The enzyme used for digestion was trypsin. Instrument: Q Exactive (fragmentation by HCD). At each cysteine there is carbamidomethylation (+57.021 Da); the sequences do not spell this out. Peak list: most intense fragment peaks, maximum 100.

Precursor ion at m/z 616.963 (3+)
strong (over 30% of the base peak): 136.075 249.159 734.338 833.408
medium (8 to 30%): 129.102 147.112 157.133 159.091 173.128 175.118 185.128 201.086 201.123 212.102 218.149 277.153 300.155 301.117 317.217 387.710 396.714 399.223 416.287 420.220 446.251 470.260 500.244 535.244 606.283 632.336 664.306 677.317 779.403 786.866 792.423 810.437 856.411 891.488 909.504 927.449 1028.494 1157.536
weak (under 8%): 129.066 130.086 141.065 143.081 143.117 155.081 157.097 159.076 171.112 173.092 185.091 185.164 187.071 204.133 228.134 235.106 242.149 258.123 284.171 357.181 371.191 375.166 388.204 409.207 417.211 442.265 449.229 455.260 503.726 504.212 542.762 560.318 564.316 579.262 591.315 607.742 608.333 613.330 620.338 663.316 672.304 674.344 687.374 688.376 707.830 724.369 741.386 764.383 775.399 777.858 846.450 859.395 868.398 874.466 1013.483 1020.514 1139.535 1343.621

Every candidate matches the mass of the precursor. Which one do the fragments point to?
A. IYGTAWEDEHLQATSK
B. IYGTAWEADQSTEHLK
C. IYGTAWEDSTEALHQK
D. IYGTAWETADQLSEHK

Pick D, IYGTAWETADQLSEHK.

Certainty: confident, 99%
What each peak is:
129.10,y1-H2O
130.09,y1-NH3
136.08,imm(Y)
147.11,y1
159.09,imm(W)
249.16,a2
277.15,b2
284.17,y2
417.21,b4-H2O
500.24,y4
579.26,y15+++
613.33,y5
707.83,y12++
741.39,y6
777.86,y14-H2O++
786.87,y14++
856.41,y7
859.40,y15-H2O++
868.40,y15++
927.45,y8
1028.49,y9
1139.54,y10-H2O
1157.54,y10
1343.62,y11